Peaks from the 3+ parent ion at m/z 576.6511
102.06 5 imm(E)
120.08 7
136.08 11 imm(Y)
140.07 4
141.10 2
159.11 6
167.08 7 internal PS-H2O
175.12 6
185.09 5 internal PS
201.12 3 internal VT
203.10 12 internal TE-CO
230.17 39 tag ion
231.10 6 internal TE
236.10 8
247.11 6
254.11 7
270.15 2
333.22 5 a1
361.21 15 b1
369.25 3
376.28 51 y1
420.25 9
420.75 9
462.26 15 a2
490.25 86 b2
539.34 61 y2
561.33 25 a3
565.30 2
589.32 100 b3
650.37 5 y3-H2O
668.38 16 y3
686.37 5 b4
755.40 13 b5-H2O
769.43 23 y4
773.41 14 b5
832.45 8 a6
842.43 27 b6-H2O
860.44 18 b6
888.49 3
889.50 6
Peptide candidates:
1) [TMT6plex]-MEVPSSVTEYK[TMT6plex] (99%)
Monoisotopic mass: 1726.9217 Da | Mass error: +5.6 ppm | From protein: Mannose-6-phosphate isomerase (Mpi, Q924M7) | Organism: Mus musculus | Order not shown by the fragments: none

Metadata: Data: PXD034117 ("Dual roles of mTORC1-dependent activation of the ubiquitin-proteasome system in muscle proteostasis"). The sample is from Mus musculus. Proteins were digested with trypsin. Measurements were performed with Q Exactive HF as the instrument.